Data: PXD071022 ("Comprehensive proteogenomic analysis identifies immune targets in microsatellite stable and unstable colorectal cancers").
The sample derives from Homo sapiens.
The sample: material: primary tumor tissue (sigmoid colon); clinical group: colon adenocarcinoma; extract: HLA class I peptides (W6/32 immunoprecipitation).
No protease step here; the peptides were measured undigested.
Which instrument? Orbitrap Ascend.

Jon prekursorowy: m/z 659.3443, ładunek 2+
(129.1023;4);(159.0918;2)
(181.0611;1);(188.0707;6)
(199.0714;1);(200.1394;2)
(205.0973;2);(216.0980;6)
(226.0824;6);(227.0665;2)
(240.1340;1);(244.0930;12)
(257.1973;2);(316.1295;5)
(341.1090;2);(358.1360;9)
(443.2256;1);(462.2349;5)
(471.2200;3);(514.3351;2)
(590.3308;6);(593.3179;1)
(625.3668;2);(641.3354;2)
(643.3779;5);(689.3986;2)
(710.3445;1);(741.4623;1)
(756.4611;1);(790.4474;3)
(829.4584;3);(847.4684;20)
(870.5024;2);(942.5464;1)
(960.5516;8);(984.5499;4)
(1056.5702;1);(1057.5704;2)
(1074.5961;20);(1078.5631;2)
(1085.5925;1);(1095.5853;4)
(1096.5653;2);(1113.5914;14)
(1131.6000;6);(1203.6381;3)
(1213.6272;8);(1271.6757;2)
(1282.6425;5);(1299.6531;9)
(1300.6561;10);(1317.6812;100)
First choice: NENLGTVKKEW (high)
Calculated mass: 1316.6725 Da
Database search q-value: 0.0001
Source protein: Early endosome antigen 1 (EEA1, Q15075)
Organism: Homo sapiens
Measured neutral mass: 1316.674 Da
Residues whose order the peaks leave open: none
Annotated peaks: y1 at 205.0973 | y3 at 462.2349 | y4 at 590.3308 | y5 at 689.3986 | y6 at 790.4474 | y7 at 847.4684 | y8 at 960.5516 | y9 at 1074.5961 | y10 at 1203.6381 | b2 at 244.0930 | b3 at 358.1360 | b4 at 471.2200 | b9 at 984.5499 | b10 at 1113.5914 | y2-H2O at 316.1295 | y7-H2O at 829.4584 | y8-H2O at 942.5464 | y9-NH3 at 1057.5704 | y10-H2O++ at 593.3179 | b2-H2O at 226.0824 | b2-NH3 at 227.0665 | b3-NH3 at 341.1090 | b7-H2O at 710.3445 | b10-H2O at 1095.5853 | b10-NH3 at 1096.5653 | a2 at 216.0980 | a4 at 443.2256 | a10 at 1085.5925 | parent at 1317.6812 | internal-KK at 257.1973 | W immonium at 159.0918